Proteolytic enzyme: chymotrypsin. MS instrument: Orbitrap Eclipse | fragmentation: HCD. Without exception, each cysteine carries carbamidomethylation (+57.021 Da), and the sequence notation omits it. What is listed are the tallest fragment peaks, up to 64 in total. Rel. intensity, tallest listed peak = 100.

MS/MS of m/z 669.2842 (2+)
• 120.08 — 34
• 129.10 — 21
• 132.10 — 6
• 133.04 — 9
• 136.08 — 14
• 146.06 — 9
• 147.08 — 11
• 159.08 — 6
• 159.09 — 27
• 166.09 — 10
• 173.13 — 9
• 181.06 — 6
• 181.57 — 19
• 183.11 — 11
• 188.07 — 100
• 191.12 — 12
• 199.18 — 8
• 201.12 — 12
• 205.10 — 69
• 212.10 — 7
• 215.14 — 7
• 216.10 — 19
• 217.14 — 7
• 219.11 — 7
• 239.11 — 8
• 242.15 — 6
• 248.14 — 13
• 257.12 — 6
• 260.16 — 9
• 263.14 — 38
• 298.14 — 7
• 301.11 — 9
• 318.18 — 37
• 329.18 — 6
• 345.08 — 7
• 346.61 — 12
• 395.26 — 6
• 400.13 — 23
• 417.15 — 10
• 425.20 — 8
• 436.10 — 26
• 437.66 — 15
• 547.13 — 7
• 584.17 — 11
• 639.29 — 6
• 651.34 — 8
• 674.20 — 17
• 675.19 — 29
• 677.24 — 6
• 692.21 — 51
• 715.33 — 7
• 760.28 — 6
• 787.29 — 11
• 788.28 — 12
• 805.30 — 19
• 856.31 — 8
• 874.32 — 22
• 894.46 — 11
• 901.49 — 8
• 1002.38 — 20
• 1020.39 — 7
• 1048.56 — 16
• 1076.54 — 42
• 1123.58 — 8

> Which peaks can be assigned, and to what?
y1 +W (205.10) | y2 +L (318.18) | b2 +QQ (257.12) | b3 +C (417.15) | b5 +CD (692.21) | b6 +L (805.30) | b8 +SQ (1020.39) | b2-H2O (239.11) | b3-NH3 (400.13) | b5-H2O (674.20) | b5-NH3 (675.19) | b6-H2O (787.29) | b6-NH3 (788.28) | b7-H2O (874.32) | b8-H2O (1002.38) | internal LSQ (329.18) | internal CCD (436.10) | immonium C(cam) (133.04) | immonium W (159.09)

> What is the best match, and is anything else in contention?
1. QQCCDLSQLW (0.99)

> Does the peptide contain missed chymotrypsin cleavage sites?
2 skipped, after L6 and L9.

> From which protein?
Cytoplasmic FMR1-interacting protein 1 (CYFIP1, Q7L576), residues 613 to 622; number of other genes with the same peptide: 1.

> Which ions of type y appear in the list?
y1 and y2.

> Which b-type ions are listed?
b2, b3, b5, b6 and b8.